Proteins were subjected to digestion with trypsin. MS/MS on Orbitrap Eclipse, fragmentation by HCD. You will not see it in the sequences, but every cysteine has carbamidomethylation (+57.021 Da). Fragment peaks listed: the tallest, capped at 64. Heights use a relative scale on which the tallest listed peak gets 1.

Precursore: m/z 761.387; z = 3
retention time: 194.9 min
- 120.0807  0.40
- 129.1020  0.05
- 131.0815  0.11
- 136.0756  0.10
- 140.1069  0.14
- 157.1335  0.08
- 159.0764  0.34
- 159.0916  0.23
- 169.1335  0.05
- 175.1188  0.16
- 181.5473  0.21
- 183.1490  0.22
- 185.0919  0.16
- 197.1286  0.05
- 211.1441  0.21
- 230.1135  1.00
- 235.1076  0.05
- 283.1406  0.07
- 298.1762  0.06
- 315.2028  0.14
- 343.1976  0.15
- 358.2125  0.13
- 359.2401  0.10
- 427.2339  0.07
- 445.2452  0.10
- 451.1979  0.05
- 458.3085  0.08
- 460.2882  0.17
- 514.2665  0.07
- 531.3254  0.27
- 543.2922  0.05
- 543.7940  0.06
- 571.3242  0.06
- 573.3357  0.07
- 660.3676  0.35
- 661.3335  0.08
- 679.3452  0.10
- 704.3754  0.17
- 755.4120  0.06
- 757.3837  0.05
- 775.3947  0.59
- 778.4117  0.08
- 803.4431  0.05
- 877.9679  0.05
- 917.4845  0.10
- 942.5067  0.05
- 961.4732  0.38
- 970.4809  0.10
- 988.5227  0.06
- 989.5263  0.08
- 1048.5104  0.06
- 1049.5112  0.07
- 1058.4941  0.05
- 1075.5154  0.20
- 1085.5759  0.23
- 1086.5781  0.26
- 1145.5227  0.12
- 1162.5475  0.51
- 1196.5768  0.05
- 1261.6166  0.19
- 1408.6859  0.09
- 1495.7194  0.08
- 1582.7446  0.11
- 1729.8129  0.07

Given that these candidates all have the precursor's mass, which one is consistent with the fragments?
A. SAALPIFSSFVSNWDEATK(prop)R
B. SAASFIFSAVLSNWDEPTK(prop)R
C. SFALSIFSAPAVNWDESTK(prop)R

Answer: A

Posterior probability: 90%
Assigned peaks: y1 175.1188, y2 359.2401, y3 460.2882, y4 531.3254, y5 660.3676, y6 775.3947, y7 961.4732, y8 1075.5154, y9 1162.5475, y10 1261.6166, y11 1408.6859, y12 1495.7194, y13 1582.7446, y14 1729.8129, y16^2 970.4809, b2 159.0764, b3 230.1135, b4 343.1976, y6-H2O 757.3837, y8-NH3 1058.4941, y9-NH3 1145.5227, a2 131.0815, a4 315.2028, int(LP-CO) 183.1490, int(LP) 211.1441, int(FS) 235.1076, int(PIF) 358.2125, int(PIFS) 445.2452, int(PIFSSF) 679.3452, imm. F 120.0807, imm. W 159.0916